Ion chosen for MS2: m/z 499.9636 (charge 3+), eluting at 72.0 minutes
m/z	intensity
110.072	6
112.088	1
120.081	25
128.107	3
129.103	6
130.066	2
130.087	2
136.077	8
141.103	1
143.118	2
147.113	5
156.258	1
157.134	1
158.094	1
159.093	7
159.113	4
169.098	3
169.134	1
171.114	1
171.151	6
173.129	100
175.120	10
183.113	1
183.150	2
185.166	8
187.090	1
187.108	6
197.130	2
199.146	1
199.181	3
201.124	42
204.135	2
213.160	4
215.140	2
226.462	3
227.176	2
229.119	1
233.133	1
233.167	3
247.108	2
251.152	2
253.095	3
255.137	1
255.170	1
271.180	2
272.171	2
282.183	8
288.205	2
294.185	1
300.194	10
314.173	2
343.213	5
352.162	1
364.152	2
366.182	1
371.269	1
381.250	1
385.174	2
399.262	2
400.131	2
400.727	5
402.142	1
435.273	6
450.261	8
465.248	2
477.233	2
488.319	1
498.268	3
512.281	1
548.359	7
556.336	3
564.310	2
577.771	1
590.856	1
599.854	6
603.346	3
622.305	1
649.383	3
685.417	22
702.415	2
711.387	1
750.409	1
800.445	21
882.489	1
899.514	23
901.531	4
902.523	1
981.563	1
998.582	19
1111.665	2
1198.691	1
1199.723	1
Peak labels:
175.12,y1
288.21,y2
435.27,y3
548.36,y4
685.42,y5
343.21,y5^2
800.45,y6
400.73,y6^2
899.51,y7
450.26,y7^2
998.58,y8
1111.67,y9
556.34,y9^2
1198.69,y10
599.85,y10^2
649.38,y11^2
201.12,b2
300.19,b3
158.09,y1-17
271.18,y2-17
882.49,y7-17
981.56,y8-17
183.11,b2-18
282.18,b3-18
173.13,a2
159.11,int(VS-28)
169.10,int(VS-18)
171.15,int(VV-28)
185.17,int(LV-28)
187.11,int(VS)
199.15,int(VV)
213.16,int(LV)
251.15,int(HI)
253.10,int(DH)
314.17,int(VVD)
352.16,int(VDH)
366.18,int(DHI)
399.26,int(VSIV)
465.25,int(VDHI)
110.07,imm. H
112.09,imm. R-17
120.08,imm. F
Proposed peptide: SLVSIVVDHIFLR
Match confidence: very high
Could also be: none close
PTMs: none; Formula: C70H116N18O18; Theoretical neutral mass: 1496.8715 Da; Mass error: -1.7 ppm; Bonds covered: 11 of 12; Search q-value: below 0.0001; Measured neutral mass: 1496.869 Da

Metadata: Proteins were cut into peptides with trypsin. Fragmentation | HCD.